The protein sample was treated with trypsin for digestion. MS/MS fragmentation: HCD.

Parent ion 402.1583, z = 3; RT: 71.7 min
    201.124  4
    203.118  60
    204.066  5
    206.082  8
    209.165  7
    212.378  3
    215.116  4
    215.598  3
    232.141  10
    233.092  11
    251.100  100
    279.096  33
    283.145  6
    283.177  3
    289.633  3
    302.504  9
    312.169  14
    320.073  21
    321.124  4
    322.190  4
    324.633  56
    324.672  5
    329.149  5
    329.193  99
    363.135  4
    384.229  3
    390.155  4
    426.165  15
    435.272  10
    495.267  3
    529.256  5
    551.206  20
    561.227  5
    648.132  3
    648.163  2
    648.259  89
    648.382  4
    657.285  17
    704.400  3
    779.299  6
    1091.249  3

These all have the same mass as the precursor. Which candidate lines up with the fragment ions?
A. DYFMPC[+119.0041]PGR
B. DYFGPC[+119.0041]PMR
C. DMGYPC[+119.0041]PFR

Which one? A, DYFMPC[+119.0041]PGR.

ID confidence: 90%
Fragment assignments: 232.141: y2, 329.193: y3, 551.206: y4, 648.259: y5, 324.633: y5 2+, 779.299: y6, 390.155: y6 2+, 279.096: b2, 426.165: b3, 215.116: y2-NH3, 312.169: y3-NH3, 251.100: a2, 320.073: int. PC[+119.0041]